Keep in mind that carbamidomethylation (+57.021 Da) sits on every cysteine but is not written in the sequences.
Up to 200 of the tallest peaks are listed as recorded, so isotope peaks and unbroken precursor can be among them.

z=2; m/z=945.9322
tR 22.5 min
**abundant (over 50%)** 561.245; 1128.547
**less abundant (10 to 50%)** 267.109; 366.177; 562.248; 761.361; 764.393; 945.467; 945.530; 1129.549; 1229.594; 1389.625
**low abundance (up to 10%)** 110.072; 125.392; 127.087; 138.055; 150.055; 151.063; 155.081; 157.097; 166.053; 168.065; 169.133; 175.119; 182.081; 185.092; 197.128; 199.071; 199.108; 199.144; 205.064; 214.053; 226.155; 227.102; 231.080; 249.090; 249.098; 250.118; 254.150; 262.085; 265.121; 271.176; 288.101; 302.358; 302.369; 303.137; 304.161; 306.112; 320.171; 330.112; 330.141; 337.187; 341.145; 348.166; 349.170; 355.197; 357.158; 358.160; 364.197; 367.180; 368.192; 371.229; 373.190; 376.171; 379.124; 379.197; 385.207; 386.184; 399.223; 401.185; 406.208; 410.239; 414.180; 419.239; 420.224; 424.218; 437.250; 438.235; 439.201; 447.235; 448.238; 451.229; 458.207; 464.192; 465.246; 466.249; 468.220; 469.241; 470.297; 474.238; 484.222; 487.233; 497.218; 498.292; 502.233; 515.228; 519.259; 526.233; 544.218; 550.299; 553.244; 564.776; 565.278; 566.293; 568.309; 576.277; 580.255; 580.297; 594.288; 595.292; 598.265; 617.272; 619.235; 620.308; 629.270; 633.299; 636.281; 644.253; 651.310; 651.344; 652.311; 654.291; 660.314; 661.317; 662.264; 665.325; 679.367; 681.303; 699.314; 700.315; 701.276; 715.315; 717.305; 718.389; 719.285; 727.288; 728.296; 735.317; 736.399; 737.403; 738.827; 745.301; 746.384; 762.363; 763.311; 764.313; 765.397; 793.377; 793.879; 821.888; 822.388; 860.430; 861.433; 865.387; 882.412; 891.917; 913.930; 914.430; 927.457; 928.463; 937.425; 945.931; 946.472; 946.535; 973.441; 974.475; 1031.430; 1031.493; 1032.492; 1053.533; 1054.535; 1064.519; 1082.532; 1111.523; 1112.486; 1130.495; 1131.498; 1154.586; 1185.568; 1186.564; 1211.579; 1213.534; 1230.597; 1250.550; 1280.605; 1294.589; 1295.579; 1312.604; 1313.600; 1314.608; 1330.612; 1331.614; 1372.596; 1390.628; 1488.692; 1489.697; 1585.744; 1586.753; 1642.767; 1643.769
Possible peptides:
* TM(ox)GPVCTPGNVTVPCER, probability 0.99
Formula: C76H127N23O27S3; Precursor mass error: +3.4 ppm; Share of listed intensity explained: 59%; Cleavage: one end was not made by the enzyme
Assignments:
561.245	y4
1128.547	y10
1129.549	y10+i
1229.594	y11
761.361	y6
1389.625	y12
562.248	y4+i
660.314	y5
249.090	b2
1390.628	y12+i
1230.597	y11+i
860.430	y7
502.233	b5
175.119	y1
304.161	y2
1642.767	y15
763.311	b7
484.222	b5-H2O
169.133	internal PV-CO
474.238	a5
821.888	y15(2+)
699.314	b7-CH4SO
544.218	y4-NH3
254.150	internal GPV
762.363	y6+i
306.112	b3
1031.493	y9
745.301	b7-H2O
1312.604	b13-H2O
401.185	internal M(ox)GPV
1330.612	b13
1643.769	y15+i
974.475	y8
155.081	internal GP
414.180	internal GPVC
662.264	b6
793.377	y14(2+)
822.388	y15(2+)+i
1585.744	y14
357.158	internal PVC
438.235	b5-CH4SO
1130.495	b11
644.253	b6-H2O
458.207	internal PVCT
1313.600	b13-H2O+i
464.192	y3
1586.753	y14+i
1488.692	y13
564.776	y10(2+)
793.879	y14(2+)+i
598.265	b6-CH4SO
1372.596	y12-NH3
661.317	y5+i
262.085	internal CT
945.931	precursor(2+)
913.930	precursor-CH4SO(2+)
185.092	b2-CH4SO
568.309	internal PGNVTV
1111.523	y10-NH3
469.241	internal PGNVT
861.433	y7+i
1314.608	b13-H2O+2i
735.317	a7
1031.430	b10
197.128	internal PV
914.430	precursor-CH4SO(2+)+i
1331.614	b13+i
205.064	internal M(ox)G
368.192	internal PGNV
764.313	b7+i
199.108	internal TP
1213.534	b12-H2O
231.080	b2-H2O
1489.697	y13+i
1112.486	b11-H2O
565.278	y10(2+)+i
700.315	b7-CH4SO+i
288.101	b3-H2O
127.087	internal GP-CO
1032.492	y9+i
1211.579	y11-H2O
1131.498	b11+i

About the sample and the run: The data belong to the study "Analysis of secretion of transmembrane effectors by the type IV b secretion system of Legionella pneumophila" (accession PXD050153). This one is from Legionella pneumophila. Enzymatic digestion was performed using trypsin. Tandem mass spectra were obtained on Q Exactive by means of HCD fragmentation.